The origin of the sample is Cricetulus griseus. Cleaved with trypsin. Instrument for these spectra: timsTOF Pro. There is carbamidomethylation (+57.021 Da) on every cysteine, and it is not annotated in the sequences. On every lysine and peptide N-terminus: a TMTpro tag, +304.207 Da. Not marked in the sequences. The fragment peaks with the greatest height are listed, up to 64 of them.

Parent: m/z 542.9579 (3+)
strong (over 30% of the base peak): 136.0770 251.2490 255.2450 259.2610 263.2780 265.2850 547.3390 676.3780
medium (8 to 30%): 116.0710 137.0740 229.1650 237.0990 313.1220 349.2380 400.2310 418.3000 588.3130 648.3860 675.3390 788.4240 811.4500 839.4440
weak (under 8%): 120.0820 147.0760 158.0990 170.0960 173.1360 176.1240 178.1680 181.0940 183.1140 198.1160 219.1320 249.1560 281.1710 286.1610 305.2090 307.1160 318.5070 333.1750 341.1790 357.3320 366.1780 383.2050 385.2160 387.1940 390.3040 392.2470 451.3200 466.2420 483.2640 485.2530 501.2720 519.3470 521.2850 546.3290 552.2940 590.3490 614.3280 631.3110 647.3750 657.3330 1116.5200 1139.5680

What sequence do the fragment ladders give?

Charge 3+ and m/z 542.9579 put the neutral mass of the precursor at 1625.852 Da.

y ladder as read from the C-terminus, with water plus a proton (19.018) as the base:
y? 400.2310: +381.2132 = residues left unassigned
y? 501.2720: +101.0410 = T
y? 588.3130: +87.0410 = S
y? 675.3390: +87.0260 = S
y? 788.4240: +113.0850 = L/I
The gap from the last y ion to the whole peptide (MH+) is 838.44, which corresponds to residues left unassigned

Starting from a proton (1.007), the b series reads from the N-terminus:
b1 418.3000: +417.2927 = L/I with the terminal +304.21
b2 547.3390: +129.0390 = E
b3 676.3780: +129.0390 = E
b4 839.4440: +163.0660 = Y

Reading, N- to C-terminus: LEEYLSST[gap 381.2132] (unresolved stretches are given as masses). Read L as L or I.

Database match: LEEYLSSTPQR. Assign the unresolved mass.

PQR weighs 381.212, for the gap of 381.2132.
Calculated mass 1625.859 Da; observed 1625.852 Da.

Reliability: almost certain
Fragment ions:
imm(Y) 136.0770
y3-NH3 383.2050
a1 390.3040
y3 400.2310
b1 418.3000
y4-H2O 483.2640
y4 501.2720
a2 519.3470
b2 547.3390
y5 588.3130
a3 648.3860
y6-H2O 657.3330
y6 675.3390
b3 676.3780
y7 788.4240
a4 811.4500
b4 839.4440